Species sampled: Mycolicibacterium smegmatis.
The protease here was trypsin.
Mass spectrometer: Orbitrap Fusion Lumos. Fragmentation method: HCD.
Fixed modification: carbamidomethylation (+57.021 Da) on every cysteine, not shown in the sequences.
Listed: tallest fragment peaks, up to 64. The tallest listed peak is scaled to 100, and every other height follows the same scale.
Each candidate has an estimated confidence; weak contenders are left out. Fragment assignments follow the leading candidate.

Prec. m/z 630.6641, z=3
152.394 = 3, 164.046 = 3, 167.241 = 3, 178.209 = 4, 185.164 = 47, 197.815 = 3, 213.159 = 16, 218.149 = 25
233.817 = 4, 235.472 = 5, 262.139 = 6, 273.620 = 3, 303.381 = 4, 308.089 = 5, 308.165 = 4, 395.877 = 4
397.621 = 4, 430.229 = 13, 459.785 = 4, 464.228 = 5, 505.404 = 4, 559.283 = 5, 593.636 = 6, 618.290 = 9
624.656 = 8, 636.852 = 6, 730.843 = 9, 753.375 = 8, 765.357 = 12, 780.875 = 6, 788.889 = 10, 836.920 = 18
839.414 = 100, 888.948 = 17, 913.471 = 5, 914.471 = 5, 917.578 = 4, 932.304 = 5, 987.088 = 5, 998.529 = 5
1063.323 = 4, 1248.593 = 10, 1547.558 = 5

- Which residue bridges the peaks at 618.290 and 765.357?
  The gap is 147.067, which matches phenylalanine (F), residue mass 147.068.

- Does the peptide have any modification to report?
  The answer is no.

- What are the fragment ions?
  y2 +AK 218.149 | y4 +PD 430.229 | y6 +GM 618.290 | y7 +F 765.357 | y11 1248.593 | y13++ +TR 753.375 | y14++ +A 788.889 | y15++ +T 839.414 | y16++ +V 888.948 | b2 +IV 213.159 | b11++ 636.852 | b15++ 836.920 | a2 185.164 | p-H2O+++ 624.656 | int KFGM 464.228 | int PEKFG 559.283

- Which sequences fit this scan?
  IVTATREPEKFGMPDAK 99%

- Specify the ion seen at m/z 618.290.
  The ion observed at m/z 618.290 is y6. It represents the last 6 residues (GMPDAK), charge 1+.

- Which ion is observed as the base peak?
  m/z: 839.414 | Ion: y15++ | Description: the last 15 residues (TATREPEKFGMPDAK), charge 2+